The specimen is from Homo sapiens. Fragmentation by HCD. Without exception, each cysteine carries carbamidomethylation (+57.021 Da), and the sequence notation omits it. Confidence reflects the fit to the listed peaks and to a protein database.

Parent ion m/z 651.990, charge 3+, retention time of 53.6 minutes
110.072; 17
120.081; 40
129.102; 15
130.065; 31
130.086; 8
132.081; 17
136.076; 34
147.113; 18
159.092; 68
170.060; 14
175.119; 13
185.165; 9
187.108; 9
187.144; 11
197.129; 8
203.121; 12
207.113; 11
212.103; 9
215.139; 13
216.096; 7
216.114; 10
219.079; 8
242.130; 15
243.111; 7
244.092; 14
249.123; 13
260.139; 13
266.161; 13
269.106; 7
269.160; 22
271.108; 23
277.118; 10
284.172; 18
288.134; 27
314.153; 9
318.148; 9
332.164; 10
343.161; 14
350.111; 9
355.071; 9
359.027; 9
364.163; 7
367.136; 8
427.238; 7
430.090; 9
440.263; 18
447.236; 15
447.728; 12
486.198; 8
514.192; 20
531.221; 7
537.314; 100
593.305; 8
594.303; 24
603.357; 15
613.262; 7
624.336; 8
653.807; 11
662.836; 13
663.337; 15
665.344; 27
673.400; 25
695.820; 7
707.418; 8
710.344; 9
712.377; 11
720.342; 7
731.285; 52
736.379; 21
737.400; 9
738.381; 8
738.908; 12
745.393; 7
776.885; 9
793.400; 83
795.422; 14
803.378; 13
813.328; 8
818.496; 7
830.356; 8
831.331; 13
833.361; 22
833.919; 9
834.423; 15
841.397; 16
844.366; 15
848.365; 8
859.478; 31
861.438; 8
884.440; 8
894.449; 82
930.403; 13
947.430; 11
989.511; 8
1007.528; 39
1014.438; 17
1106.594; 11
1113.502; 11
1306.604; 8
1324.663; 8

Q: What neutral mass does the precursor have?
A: The calculation (m/z − 1.00728) × 3 returns 1952.948 Da.

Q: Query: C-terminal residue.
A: K = lysine.

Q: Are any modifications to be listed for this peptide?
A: Negative.

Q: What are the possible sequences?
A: WTNEVSMVLTGAAFYHK, confident

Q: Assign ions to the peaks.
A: H immonium 110.072; F immonium 120.081; y1-H2O 129.102; y1-NH3 130.086; Y immonium 136.076; y1 147.113; W immonium 159.092; internal-VS 187.108; internal-LT-CO 187.144; internal-LT-H2O 197.129; internal-LT 215.139; internal-TN 216.096; internal-SM 219.079; internal-NE 244.092; a2 260.139; y2-H2O 266.161; y2 284.172; b2 288.134; internal-VSM 318.148; internal-NEV 343.161; y3 447.236; y8++ 447.728; b4-NH3 514.192; b4 531.221; y4 594.303; b5-NH3 613.262; y12++ 662.836; y12++ isotope 663.337; y5 665.344; y13++ 712.377; y6 736.379; y7 793.400; b7-H2O 830.356; b7-NH3 831.331; y15++ 833.919; y15++ isotope 834.423; b7 848.365; y16++ 884.440; y8 894.449; b8-NH3 930.403; b8 947.430; y9-H2O 989.511; y9 1007.528; y10 1106.594; y12 1324.663

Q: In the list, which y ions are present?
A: y1, y2, y3, y4, y5, y6, y7, y8, y9, y10, y12, y13, y15 and y16.

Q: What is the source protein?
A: Exostosin-2 (EXT2, Q93063), residues 586 to 602.

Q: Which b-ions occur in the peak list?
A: b2, b4, b7 and b8.

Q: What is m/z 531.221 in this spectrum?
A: m/z 531.221 is b4: the first 4 residues (WTNE), charge 1+.